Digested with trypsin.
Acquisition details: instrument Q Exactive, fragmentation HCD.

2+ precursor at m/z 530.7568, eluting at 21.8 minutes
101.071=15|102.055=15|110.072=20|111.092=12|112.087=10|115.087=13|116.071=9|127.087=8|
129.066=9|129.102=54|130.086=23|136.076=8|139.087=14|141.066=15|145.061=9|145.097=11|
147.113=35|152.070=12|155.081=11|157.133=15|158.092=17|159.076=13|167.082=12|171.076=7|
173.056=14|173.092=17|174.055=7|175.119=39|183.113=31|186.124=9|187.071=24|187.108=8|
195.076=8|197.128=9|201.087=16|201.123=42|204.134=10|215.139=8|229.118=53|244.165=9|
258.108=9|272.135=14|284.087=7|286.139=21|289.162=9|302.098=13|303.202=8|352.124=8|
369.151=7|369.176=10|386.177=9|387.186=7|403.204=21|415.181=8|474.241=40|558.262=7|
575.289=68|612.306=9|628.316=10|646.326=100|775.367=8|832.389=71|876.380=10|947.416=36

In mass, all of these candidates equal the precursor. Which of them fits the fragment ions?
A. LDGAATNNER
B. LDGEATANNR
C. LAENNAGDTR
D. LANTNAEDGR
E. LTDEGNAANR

LDGEATANNR, candidate B.

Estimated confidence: high
Fragment assignments:
ion	m/z
E immonium	102.06
R-NH3 immonium	112.09
int DG-CO	145.06
int AT-CO	145.10
int AT-H2O	155.08
y1-NH3+	158.09
int GE-CO	159.08
int DG	173.06
int AT	173.09
y1+	175.12
int GE	187.07
int EA	201.09
a2+	201.12
b2+	229.12
int GEA	258.11
y2-NH3+	272.14
int DGE-H2O	284.09
b3+	286.14
y2+	289.16
int DGE	302.10
y3-NH3+	386.18
a4+	387.19
y3+	403.20
b4+	415.18
y4+	474.24
y5-NH3+	558.26
y5+	575.29
y6-H2O+	628.32
y6+	646.33
y7+	775.37
y8+	832.39
y9+	947.42